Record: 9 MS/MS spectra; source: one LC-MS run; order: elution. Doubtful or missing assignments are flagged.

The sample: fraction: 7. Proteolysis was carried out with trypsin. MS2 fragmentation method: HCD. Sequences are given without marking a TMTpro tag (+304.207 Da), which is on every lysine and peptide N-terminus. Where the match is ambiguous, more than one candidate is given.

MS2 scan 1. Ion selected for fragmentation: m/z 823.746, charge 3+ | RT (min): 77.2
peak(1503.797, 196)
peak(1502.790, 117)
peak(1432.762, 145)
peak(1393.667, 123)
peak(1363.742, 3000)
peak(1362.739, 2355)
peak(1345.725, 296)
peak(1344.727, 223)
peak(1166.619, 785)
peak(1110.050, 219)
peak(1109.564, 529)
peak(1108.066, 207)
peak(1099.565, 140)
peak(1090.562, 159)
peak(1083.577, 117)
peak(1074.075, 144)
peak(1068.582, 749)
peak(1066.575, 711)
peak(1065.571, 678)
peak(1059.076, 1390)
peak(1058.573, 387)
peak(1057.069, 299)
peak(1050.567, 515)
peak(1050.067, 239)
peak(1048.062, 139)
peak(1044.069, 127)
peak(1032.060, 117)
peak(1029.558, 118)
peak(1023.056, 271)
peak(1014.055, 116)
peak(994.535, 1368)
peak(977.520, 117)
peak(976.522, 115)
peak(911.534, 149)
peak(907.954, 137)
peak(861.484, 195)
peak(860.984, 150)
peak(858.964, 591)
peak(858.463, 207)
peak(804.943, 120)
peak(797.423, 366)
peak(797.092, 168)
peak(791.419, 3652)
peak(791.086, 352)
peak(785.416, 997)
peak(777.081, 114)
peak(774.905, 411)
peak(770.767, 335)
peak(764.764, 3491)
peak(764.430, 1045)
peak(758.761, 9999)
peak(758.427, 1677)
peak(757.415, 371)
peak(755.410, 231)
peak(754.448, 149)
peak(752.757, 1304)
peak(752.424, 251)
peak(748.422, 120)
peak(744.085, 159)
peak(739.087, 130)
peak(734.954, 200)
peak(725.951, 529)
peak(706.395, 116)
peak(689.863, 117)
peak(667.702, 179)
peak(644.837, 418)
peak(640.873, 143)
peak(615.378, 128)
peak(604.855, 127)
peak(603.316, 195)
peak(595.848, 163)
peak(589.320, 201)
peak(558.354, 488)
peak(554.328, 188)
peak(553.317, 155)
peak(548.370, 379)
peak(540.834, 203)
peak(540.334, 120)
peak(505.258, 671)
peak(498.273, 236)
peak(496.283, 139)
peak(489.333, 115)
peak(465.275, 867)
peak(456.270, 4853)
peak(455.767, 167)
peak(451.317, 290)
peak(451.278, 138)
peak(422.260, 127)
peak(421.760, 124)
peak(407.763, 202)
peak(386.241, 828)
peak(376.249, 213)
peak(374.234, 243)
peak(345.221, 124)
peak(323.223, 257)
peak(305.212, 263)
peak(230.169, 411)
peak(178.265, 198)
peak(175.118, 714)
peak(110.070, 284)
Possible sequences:
#1 ALS[Phospho]GRAS[Phospho]PVTAPSSGLHAAVR | confident
Theoretical neutral mass: 2468.2263 Da
Matched peaks:
- imm H, 110.070
- y1, 175.118
- whole tag, 305.212
- y3, 345.221
- b1, 376.249
- b5-H3PO4 2+, 386.241
- b6-H3PO4 2+, 421.760
- b6-H3PO4 2+ isotope, 422.260
- b2, 489.333
- b7-H3PO4 2+, 505.258
- y5, 553.317
- b3-H3PO4, 558.354
- b9-H3PO4 2+, 603.316
- b4-H3PO4, 615.378
- y7-NH3, 706.395
- precursor-H3PO4 3+, 791.086
- y18-H3PO4 2+, 858.463
- y10-H2O, 976.522
- y10-H2O isotope, 977.520
- y10, 994.535
- y11, 1065.571
- y11 isotope, 1066.575
- y12, 1166.619
- y14-H2O, 1344.727
- y14-H2O isotope, 1345.725
- y14, 1362.739
- y14 isotope, 1363.742
- y16-H3PO4, 1502.790
- y16-H3PO4 isotope, 1503.797

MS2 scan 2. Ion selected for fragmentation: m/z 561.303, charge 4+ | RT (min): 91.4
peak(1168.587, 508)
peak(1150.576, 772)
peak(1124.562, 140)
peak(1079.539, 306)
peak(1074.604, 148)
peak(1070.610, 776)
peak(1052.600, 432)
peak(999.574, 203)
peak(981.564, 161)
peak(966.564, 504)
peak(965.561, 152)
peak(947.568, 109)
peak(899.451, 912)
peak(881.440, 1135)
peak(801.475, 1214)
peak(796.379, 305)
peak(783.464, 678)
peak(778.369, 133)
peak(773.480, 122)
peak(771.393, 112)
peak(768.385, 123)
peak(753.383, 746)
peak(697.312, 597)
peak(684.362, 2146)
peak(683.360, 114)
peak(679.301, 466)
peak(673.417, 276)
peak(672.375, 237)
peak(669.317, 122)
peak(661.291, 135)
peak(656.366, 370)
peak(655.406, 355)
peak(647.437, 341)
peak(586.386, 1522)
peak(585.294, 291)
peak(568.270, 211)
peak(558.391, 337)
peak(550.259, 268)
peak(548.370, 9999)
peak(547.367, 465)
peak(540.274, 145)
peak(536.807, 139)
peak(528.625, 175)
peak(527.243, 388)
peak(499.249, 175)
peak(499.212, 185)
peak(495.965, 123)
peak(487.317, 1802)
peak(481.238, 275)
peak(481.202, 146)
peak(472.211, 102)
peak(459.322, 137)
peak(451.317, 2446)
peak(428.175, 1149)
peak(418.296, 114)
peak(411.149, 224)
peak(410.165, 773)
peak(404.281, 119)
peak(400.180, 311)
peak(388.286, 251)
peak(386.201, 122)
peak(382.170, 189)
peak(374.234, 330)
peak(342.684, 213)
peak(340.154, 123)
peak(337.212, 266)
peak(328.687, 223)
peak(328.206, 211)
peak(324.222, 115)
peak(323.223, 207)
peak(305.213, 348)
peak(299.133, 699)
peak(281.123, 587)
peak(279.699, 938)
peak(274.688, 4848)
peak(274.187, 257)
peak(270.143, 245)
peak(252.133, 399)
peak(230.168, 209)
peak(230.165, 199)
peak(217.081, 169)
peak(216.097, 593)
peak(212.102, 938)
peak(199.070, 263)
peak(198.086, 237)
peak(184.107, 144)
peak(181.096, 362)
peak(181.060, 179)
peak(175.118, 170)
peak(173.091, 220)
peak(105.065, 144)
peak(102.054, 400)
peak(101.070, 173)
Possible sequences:
#1 S[Phospho]LVSQPTAPNSEVPK | confident
Theoretical neutral mass: 2241.1903 Da
Matched peaks:
- imm Q, 101.070
- imm E, 102.054
- internal-TA, 173.091
- internal-PN-CO, 184.107
- internal-SQ-H2O, 198.086
- internal-SE-H2O, 199.070
- internal-PN, 212.102
- internal-SQ, 216.097
- internal-SE, 217.081
- internal-PTA-H2O, 252.133
- internal-PTA, 270.143
- y2 2+, 274.688
- internal-PNS-H2O, 281.123
- internal-PNS, 299.133
- whole tag, 305.213
- y3 2+, 324.222
- internal-PNSE, 428.175
- y1, 451.317
- b1, 472.211
- internal-PTAPN, 481.238
- b2-H3PO4, 487.317
- internal-PNSEV, 527.243
- precursor-H3PO4 4+, 536.807
- y2, 548.370
- internal-PTAPNS, 568.270
- b2, 585.294
- b3-H3PO4, 586.386
- y3, 647.437
- a3, 656.366
- y10 2+, 672.375
- b4-H3PO4, 673.417
- b3, 684.362
- b4-H2O, 753.383
- b4, 771.393
- b5-H3PO4, 801.475
- b5-H2O, 881.440
- b5, 899.451
- b7-H3PO4, 999.574
- b8-H3PO4, 1070.610
- y7, 1074.604
- b7-H2O, 1079.539
- b8-H2O, 1150.576
- b8, 1168.587

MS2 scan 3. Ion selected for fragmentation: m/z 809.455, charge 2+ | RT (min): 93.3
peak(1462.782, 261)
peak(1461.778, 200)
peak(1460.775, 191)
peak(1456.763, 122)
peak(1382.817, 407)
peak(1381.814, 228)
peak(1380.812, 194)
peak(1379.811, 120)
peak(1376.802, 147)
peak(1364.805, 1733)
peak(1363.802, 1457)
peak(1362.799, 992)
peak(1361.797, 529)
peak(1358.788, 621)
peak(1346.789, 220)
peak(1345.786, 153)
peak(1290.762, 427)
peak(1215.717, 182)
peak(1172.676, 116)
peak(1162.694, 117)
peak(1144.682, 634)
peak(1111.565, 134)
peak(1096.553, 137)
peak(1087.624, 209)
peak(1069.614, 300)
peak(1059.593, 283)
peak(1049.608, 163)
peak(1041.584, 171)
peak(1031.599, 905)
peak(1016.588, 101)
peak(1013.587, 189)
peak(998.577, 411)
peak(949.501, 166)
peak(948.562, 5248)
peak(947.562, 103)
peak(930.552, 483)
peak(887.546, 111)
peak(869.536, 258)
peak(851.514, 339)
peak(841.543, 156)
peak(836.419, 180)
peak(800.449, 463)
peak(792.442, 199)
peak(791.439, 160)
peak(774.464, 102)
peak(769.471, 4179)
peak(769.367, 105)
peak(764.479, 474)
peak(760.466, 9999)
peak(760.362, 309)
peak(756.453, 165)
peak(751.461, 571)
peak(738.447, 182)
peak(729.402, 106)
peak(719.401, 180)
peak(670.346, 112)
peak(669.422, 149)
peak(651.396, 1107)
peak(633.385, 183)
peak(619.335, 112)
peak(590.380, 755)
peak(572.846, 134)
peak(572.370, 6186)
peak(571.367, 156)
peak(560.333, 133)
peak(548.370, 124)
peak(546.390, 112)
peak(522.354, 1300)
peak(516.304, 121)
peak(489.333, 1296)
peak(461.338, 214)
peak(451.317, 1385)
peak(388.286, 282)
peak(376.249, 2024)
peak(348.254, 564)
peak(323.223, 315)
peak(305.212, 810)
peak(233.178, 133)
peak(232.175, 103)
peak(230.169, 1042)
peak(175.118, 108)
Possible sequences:
#1 ALT[Phospho]PSIEAK | confident
Theoretical neutral mass: 1616.9036 Da
Matched peaks:
- whole tag, 305.212
- a1, 348.254
- b1, 376.249
- y1, 451.317
- a2, 461.338
- b2, 489.333
- y7-H3PO4 2+, 516.304
- y2, 522.354
- b3-H3PO4, 572.370
- y8-H3PO4 2+, 572.846
- y3-H2O, 633.385
- y3, 651.396
- b4-H3PO4, 669.422
- b3, 670.346
- b5-H3PO4, 756.453
- precursor-H3PO4 2+, 760.466
- y4, 764.479
- precursor-H2O 2+, 800.449
- b5-H2O, 836.419
- y5, 851.514
- b6-H3PO4, 869.536
- y6-H2O, 930.552
- y6, 948.562
- b6-H2O, 949.501
- b7-H3PO4, 998.577
- y7-H3PO4, 1031.599
- b8-H3PO4, 1069.614
- b7, 1096.553
- y7-H2O, 1111.565
- y8-H3PO4, 1144.682

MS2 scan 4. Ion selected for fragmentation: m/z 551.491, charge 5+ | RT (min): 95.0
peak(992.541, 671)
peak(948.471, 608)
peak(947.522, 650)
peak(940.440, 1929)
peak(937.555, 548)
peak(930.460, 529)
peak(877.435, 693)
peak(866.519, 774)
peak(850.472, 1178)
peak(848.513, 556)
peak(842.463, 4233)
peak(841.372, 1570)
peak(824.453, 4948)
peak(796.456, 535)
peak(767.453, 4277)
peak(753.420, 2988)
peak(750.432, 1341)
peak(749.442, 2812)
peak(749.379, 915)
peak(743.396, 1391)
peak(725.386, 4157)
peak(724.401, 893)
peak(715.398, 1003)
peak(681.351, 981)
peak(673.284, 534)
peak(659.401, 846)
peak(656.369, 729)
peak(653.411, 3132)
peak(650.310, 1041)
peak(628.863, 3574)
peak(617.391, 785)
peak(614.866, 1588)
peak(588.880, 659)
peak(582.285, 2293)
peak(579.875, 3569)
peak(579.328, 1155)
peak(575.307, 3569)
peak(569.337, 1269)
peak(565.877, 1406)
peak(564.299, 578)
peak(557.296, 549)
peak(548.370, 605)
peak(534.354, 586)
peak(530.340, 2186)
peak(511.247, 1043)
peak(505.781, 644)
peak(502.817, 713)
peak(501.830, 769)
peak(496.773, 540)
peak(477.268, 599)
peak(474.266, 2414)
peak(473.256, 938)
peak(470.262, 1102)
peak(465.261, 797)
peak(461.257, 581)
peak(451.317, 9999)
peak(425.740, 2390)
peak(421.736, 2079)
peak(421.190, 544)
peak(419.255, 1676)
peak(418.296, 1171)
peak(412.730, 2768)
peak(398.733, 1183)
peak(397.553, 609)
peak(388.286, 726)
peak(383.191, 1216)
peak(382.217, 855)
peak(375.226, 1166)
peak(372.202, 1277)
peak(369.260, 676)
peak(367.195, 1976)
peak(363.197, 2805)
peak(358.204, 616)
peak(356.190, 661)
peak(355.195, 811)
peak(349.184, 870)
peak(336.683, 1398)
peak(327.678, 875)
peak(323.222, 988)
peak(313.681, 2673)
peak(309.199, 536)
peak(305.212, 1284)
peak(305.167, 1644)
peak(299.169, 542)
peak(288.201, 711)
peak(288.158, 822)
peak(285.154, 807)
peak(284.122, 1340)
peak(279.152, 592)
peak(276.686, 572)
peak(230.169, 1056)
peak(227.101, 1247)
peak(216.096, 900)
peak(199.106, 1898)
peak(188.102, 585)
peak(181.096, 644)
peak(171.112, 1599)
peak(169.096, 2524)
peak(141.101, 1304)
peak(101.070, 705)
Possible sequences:
#1 NSS[Phospho]PAVPAPTPEGVQAVNTTK | tentative
#2 NS[Phospho]SPAVPAPTPEGVQAVNTTK | tentative
Matched peaks, taking the likeliest candidate:
- imm Q, 101.070
- y2 2+, 276.686
- internal-PEG, 284.122
- internal-GVQ, 285.154
- internal-VQA, 299.169
- whole tag, 305.212
- internal-GVQA, 356.190
- internal-PAPT, 367.195
- y4-H2O 2+, 375.226
- internal-PEGV, 383.191
- b1, 419.255
- y1, 451.317
- internal-PEGVQ, 511.247
- y2-H2O, 534.354
- b3-H3PO4, 575.307
- internal-PEGVQA, 582.285
- y3, 653.411
- b3, 673.284
- y11-H2O 2+, 715.398
- y11 2+, 724.401
- b5-H3PO4, 743.396
- y4-H2O, 749.442
- y4-NH3, 750.432
- y4, 767.453
- b5, 841.372
- b6-H3PO4, 842.463
- y5-H2O, 848.513
- y5, 866.519
- y6, 937.555
- b6, 940.440
- y17 2+, 992.541

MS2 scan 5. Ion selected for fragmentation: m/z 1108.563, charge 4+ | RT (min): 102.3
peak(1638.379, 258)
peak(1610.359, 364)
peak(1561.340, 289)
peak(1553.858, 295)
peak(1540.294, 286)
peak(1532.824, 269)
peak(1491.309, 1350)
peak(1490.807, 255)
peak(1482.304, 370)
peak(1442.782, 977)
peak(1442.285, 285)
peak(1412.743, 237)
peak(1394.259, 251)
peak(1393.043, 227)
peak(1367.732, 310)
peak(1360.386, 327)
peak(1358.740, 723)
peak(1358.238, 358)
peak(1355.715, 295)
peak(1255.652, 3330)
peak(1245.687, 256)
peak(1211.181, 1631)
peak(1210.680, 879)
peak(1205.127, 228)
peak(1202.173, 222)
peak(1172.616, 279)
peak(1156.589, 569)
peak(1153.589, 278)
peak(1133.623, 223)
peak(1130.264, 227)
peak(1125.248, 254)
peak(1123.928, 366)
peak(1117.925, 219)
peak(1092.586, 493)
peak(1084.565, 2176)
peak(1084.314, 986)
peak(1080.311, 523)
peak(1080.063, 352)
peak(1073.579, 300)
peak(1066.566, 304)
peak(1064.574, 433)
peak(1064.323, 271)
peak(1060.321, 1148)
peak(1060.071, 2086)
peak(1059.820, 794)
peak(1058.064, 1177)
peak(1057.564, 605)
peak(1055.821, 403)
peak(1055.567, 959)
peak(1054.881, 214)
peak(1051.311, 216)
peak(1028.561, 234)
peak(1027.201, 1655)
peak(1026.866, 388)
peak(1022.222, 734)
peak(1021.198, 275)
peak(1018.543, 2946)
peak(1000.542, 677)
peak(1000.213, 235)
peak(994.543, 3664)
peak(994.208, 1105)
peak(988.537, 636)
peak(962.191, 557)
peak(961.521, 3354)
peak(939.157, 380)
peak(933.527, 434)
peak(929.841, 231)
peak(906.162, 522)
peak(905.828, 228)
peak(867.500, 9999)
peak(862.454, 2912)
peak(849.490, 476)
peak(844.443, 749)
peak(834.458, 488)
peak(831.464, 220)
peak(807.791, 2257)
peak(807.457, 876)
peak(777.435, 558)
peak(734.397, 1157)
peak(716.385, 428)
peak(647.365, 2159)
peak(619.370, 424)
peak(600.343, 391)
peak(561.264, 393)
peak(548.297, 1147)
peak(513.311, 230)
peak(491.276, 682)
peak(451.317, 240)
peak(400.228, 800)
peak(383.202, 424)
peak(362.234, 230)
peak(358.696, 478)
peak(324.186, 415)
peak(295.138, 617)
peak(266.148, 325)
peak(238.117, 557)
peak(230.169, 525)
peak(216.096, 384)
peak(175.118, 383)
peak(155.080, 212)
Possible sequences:
#1 GEGVSQVGPGT[Phospho]PPAPES[Phospho]PRKPISGVQGNDPGISLPQR | fairly confident
Theoretical neutral mass: 4430.2282 Da
Matched peaks:
- internal-GP, 155.080
- y1, 175.118
- internal-SQ, 216.096
- internal-PPA, 266.148
- b1, 362.234
- y3-NH3, 383.202
- y3, 400.228
- b2, 491.276
- y4, 513.311
- b3, 548.297
- y5, 600.343
- a4, 619.370
- b4, 647.365
- b5-H2O, 716.385
- b5, 734.397
- y20 3+, 807.457
- y20 3+ isotope, 807.791
- a6, 834.458
- b6-H2O, 844.443
- y8-H2O, 849.490
- b6, 862.454
- y8, 867.500
- a7, 933.527
- b7, 961.521
- b8, 1018.543
- y26 3+, 1026.866
- y11, 1153.589
- b10, 1172.616
- y20-NH3 2+, 1202.173
- y20 2+, 1210.680
- y20 2+ isotope, 1211.181
- b11-H3PO4, 1255.652
- y23-H3PO4 2+, 1358.238
- y23-H3PO4 2+ isotope, 1358.740
- y25-H3PO4 2+, 1442.285
- y26-H3PO4 2+, 1490.807

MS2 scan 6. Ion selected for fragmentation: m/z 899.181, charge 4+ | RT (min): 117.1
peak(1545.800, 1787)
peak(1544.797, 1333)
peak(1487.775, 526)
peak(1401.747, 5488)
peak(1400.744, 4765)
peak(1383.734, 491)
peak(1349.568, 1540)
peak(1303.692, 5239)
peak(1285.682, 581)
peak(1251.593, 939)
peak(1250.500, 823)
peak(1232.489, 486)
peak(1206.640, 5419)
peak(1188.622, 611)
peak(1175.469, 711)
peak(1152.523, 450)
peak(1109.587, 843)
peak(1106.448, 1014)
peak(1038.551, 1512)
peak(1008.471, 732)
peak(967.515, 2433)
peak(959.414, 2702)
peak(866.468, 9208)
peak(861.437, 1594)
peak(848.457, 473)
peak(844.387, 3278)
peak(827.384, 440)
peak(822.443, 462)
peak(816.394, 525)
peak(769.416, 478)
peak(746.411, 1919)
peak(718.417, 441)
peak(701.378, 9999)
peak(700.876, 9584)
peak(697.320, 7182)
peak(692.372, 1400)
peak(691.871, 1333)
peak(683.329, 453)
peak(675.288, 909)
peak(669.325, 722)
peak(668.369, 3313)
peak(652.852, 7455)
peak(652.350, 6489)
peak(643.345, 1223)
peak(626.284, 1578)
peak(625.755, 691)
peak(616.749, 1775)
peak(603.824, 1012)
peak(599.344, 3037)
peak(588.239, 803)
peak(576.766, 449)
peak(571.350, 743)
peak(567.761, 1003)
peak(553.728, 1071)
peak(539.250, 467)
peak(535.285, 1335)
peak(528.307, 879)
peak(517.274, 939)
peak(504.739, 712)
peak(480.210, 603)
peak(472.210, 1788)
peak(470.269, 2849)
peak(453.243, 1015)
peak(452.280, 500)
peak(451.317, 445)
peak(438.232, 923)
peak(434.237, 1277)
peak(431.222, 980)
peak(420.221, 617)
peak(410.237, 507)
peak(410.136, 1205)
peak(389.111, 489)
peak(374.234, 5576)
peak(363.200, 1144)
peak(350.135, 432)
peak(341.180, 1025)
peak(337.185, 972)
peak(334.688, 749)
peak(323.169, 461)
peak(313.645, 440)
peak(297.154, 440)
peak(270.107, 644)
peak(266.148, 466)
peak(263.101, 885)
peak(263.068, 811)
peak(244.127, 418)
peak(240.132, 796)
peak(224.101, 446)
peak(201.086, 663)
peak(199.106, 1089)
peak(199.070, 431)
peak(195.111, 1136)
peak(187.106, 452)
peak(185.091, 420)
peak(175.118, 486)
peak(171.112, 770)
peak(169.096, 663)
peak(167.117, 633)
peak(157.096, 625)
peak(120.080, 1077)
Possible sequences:
#1 S[Phospho]PGAFDM[Oxidation]SGVGGSLAESVGSPPPAATPTPTPPTR | confident
Theoretical neutral mass: 3592.7081 Da
Matched peaks:
- imm F, 120.080
- internal-GV, 157.096
- internal-PP-CO, 167.117
- internal-PA, 169.096
- internal-TP-CO, 171.112
- y1, 175.118
- internal-SP, 185.091
- internal-SV, 187.106
- internal-PP, 195.111
- internal-TP, 199.106
- internal-AE, 201.086
- internal-PAA, 240.132
- internal-SGV, 244.127
- internal-DM[Oxidation], 263.068
- internal-FD, 263.101
- internal-PPA, 266.148
- y6 2+, 334.688
- internal-PPAA, 337.185
- internal-VGSP, 341.180
- internal-PPPA, 363.200
- internal-FDM[Oxidation], 410.136
- internal-PPPAA, 434.237
- internal-PPAAT, 438.232
- y4-NH3, 453.243
- y4, 470.269
- b1, 472.210
- b3-H3PO4, 528.307
- internal-PPPAAT, 535.285
- b4-H3PO4, 599.344
- y12 2+, 603.824
- b3, 626.284
- y13-H2O 2+, 643.345
- y13 2+, 652.350
- y13 2+ isotope, 652.852
- y6, 668.369
- a4, 669.325
- y14-H2O 2+, 691.871
- y14-H2O 2+ isotope, 692.372
- b4, 697.320
- y14 2+, 700.876
- y14 2+ isotope, 701.378
- b5-H3PO4, 746.411
- y7, 769.416
- a5, 816.394
- y17 2+, 822.443
- b5, 844.387
- y8-H2O, 848.457
- b6-H3PO4, 861.437
- y8, 866.468
- b6, 959.414
- y9, 967.515
- b7-H3PO4, 1008.471
- y10, 1038.551
- b7, 1106.448
- y11, 1109.587
- b9-H3PO4, 1152.523
- b8-H2O, 1175.469
- y12-H2O, 1188.622
- y12, 1206.640
- b9-H2O, 1232.489
- b9, 1250.500
- b10-H3PO4, 1251.593
- y13-H2O, 1285.682
- y13, 1303.692
- b10, 1349.568
- y14, 1400.744
- y14 isotope, 1401.747
- y15, 1487.775
- y16, 1544.797
- y16 isotope, 1545.800

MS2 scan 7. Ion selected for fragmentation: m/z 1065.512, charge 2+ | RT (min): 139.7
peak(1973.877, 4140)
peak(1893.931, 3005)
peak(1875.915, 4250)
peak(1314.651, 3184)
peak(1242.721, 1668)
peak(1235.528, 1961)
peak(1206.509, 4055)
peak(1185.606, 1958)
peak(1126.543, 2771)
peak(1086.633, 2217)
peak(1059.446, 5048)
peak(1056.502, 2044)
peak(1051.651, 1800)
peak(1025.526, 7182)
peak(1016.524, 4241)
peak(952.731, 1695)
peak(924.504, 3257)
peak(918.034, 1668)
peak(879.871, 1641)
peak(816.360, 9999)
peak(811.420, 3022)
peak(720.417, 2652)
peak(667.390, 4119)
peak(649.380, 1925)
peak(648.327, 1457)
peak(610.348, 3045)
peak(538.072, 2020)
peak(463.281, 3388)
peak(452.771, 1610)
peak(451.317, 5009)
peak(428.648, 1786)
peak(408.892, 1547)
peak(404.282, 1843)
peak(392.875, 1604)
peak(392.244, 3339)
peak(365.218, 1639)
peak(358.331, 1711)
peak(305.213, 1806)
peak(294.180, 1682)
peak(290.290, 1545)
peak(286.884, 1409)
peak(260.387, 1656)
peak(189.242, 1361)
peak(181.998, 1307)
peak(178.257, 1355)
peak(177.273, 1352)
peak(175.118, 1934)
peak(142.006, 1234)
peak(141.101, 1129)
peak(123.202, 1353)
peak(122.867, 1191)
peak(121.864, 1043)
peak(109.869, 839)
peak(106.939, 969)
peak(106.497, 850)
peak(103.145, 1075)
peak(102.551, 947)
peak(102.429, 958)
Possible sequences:
#1 SAFSNLFGGEPLSY[Phospho]TR | confident
Theoretical neutral mass: 2129.0155 Da
Matched peaks:
- y1, 175.118
- whole tag, 305.213
- b1, 392.244
- b2, 463.281
- b3, 610.348
- b5, 811.420
- y6, 816.360
- b6, 924.504
- precursor-H3PO4 2+, 1016.524
- precursor-H2O 2+, 1056.502
- y9, 1059.446
- b9, 1185.606
- y10, 1206.509
- b10, 1314.651

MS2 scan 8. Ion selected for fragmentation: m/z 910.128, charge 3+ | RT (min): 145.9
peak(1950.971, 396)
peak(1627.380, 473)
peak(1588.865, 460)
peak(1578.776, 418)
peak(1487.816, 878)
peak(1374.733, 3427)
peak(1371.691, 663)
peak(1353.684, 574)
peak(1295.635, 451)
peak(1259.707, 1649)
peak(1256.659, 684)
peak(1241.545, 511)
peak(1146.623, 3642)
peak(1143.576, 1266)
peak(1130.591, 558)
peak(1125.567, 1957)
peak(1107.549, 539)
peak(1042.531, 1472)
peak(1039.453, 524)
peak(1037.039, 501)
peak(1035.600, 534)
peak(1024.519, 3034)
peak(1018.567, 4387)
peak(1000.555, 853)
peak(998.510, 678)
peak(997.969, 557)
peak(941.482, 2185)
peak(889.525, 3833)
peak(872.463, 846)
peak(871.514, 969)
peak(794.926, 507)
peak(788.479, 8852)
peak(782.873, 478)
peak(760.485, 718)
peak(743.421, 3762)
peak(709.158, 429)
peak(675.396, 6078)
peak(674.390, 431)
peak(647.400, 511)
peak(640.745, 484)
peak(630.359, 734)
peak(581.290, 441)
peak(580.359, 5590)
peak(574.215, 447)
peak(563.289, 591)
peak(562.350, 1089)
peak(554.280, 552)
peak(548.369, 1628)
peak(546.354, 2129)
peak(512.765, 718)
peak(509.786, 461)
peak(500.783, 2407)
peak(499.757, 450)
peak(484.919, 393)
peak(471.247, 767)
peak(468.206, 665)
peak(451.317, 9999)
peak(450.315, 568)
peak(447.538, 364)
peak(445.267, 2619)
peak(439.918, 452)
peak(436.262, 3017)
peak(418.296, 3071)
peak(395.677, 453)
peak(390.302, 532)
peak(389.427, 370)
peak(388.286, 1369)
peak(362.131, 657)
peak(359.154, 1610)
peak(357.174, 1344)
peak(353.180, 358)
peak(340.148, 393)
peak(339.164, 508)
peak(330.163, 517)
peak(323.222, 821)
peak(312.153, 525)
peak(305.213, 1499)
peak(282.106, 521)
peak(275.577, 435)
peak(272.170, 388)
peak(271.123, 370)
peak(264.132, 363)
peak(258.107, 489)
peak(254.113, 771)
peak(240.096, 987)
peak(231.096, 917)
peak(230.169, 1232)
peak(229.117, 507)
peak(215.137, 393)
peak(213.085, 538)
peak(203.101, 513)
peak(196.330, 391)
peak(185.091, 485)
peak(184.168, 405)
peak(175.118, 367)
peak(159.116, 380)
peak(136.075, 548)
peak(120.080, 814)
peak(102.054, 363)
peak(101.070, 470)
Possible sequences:
#1 IQEITEQLDITTS[Phospho]EYEK | confident
Theoretical neutral mass: 2727.3753 Da
Matched peaks:
- imm Q, 101.070
- imm E, 102.054
- imm Y, 136.075
- internal-TT-H2O, 185.091
- internal-TT, 203.101
- internal-TE-H2O, 213.085
- internal-IT, 215.137
- internal-LD, 229.117
- internal-TE, 231.096
- internal-QE-H2O, 240.096
- internal-QE, 258.107
- whole tag, 305.213
- internal-DIT-H2O, 312.153
- internal-DIT, 330.163
- internal-QLD, 357.174
- internal-TEQ, 359.154
- a1, 390.302
- b1, 418.296
- y1, 451.317
- y5-H3PO4 2+, 471.247
- b2, 546.354
- y2-H2O, 562.350
- y2, 580.359
- a3, 647.400
- b3, 675.396
- y3, 743.421
- a4, 760.485
- y10-H2O 2+, 782.873
- b4, 788.479
- b5-H2O, 871.514
- y4, 872.463
- b5, 889.525
- y5-H3PO4, 941.482
- b6-H2O, 1000.555
- b6, 1018.567
- y5, 1039.453
- y6-H3PO4, 1042.531
- y7-H3PO4, 1143.576
- b7, 1146.623
- y7, 1241.545
- y8-H3PO4, 1256.659
- b8, 1259.707
- y9-H3PO4, 1371.691
- b9, 1374.733
- b10, 1487.816
- b11, 1588.865

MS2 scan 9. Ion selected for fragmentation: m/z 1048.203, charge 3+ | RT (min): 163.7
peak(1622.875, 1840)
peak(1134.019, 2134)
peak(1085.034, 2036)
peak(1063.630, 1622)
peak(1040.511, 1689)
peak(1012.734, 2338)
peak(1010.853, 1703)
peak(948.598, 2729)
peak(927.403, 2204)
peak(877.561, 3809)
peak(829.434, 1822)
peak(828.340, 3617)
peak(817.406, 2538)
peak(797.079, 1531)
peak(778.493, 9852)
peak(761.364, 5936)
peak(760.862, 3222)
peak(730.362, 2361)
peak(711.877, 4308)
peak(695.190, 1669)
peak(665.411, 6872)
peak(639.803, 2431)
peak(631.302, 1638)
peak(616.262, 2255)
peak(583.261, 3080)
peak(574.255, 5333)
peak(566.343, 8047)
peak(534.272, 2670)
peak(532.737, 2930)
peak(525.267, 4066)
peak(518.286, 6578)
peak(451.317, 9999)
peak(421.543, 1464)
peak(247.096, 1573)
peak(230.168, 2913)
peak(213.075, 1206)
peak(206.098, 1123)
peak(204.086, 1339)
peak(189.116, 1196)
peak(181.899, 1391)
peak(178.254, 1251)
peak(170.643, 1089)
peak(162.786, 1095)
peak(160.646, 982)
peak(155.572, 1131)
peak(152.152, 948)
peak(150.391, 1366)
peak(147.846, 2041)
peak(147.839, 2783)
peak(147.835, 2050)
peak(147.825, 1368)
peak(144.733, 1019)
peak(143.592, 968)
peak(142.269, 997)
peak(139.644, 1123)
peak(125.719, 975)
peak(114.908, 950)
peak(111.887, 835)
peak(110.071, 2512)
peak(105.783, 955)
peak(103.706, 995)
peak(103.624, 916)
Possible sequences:
#1 GSS[Phospho]PDVHTLLEITEESDAVLVDK | leaning
#2 GS[Phospho]SPDVHTLLEITEESDAVLVDK | doubtful
Matched peaks, taking the likeliest candidate:
- imm H, 110.071
- y1, 451.317
- b3-H3PO4, 518.286
- b7 2+, 532.737
- b8-H3PO4 2+, 534.272
- y2, 566.343
- b8-H2O 2+, 574.255
- b8 2+, 583.261
- b3, 616.262
- b9 2+, 639.803
- y3, 665.411
- b11-H3PO4 2+, 711.877
- b5-H3PO4, 730.362
- b11 2+, 760.862
- y4, 778.493
- b12 2+, 817.406
- b5, 828.340
- b6-H3PO4, 829.434
- y5, 877.561
- b6, 927.403
- y6, 948.598
- y7, 1063.630
- y12, 1622.875